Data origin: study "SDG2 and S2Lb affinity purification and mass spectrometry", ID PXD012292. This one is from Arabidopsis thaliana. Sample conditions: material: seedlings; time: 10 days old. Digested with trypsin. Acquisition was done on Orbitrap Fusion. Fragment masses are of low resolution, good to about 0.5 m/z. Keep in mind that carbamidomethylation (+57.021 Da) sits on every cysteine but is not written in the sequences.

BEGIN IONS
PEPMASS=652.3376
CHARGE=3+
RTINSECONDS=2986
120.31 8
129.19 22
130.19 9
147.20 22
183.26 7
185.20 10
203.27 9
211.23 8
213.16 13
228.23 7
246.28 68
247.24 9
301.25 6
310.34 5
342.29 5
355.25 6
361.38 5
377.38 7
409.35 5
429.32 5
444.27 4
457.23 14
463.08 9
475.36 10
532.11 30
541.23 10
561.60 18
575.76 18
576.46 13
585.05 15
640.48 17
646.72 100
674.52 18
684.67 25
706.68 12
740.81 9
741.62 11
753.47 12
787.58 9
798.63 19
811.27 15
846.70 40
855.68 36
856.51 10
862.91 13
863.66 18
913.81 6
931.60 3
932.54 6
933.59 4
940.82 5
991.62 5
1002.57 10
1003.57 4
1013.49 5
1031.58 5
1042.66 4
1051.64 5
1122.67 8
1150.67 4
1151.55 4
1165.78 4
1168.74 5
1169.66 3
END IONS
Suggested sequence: ETEDIAKEDHLLSIDVK
How sure: very strong
Lower-ranked matches: none found
Chemical formula: C84H139N21O32; Calculated mass: 1953.9895 Da; Mass error: +0.8 ppm; Explained intensity: 57%; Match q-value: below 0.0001; Observed mass: 1953.991 Da; Order not fixed by the main ion series: E3-D4, A6-D9, H10-L11, S13-I14
Peak labels:
147.20 y1
246.28 y2
361.38 y3
561.60 y5
674.52 y6
463.08 y8 2+
684.67 y12 2+
862.91 y15 2+
913.81 y16 2+
475.36 b4
1031.58 b9
855.68 b15 2+
129.19 y1-H2O
228.23 y2-H2O
213.16 b2-H2O
342.29 b3-H2O
1013.49 b9-H2O
846.70 b15-H2O 2+
203.27 a2
457.23 b4-H2O or y4-NH3
585.05 y10 2+ or b10 2+
787.58 y7 or b7
646.72 parent-H2O 3+